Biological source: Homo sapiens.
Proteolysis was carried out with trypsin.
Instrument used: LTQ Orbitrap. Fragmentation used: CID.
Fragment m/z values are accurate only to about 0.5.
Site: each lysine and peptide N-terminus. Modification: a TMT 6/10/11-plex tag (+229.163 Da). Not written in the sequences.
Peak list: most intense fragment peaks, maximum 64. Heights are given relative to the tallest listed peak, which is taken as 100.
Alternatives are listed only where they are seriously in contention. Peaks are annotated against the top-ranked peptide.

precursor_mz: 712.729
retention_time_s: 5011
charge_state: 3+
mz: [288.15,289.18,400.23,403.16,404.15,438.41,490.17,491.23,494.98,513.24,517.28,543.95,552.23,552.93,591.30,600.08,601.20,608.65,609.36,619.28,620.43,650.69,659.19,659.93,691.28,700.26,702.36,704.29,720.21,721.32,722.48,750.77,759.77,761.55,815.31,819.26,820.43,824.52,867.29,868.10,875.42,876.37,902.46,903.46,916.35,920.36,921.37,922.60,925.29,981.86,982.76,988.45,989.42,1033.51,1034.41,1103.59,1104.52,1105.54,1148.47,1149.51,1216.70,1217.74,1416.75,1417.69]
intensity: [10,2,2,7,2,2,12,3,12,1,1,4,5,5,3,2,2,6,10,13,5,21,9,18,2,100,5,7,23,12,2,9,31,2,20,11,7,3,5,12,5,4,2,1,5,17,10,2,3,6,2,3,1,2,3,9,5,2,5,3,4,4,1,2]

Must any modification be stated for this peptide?
None.

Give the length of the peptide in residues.
Residue count: 17.

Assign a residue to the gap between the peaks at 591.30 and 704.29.
They sit 112.99 apart, and that matches leucine or isoleucine (L/I) (residue mass 113.08).

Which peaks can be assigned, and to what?
288.15 = y(2), 403.16 = y(3), 490.17 = y(4), 619.28 = y(5), 720.21 = y(6), 819.26 = y(7), 920.36 = y(8), 1033.51 = y(9), 1148.47 = y(10), 591.30 = b(3), 704.29 = b(4), 875.42 = b(6), 988.45 = b(7), 494.98 = b(7)^2, 1103.59 = b(8), 552.23 = b(8)^2, 1216.70 = b(9), 659.19 = b(10)^2, 1416.75 = b(11), 759.77 = b(12)^2, 601.20 = y(5)-H2O, 902.46 = y(8)-H2O, 700.26 = b(11)-H2O^2, 650.69 = b(10)-H2O^2 or b(10)-NH3^2, 750.77 = b(12)-H2O^2 or b(12)-NH3^2, 815.31 = b(13)-H2O^2 or b(13)-NH3^2, 404.15 = y(3) 13C, 491.23 = y(4) 13C, 620.43 = y(5) 13C, 721.32 = y(6) 13C, 820.43 = y(7) 13C, 876.37 = b(6) 13C, 903.46 = y(8)-H2O 13C, 921.37 = y(8) 13C, 989.42 = b(7) 13C, 1104.52 = b(8) 13C, 1149.51 = y(10) 13C

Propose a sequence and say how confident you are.
TLFLGNLDITVTESDLR (secure)

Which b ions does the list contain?
b3, b4, b6, b7, b8, b9, b10, b11 and b12.

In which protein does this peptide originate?
RNA-binding protein 15 (RBM15, Q96T37), residues 375 to 391.

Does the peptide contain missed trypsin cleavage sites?
Zero missed sites.

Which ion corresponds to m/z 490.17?
At m/z 490.17: y(4), corresponding to the last 4 residues (SDLR), charge 1+.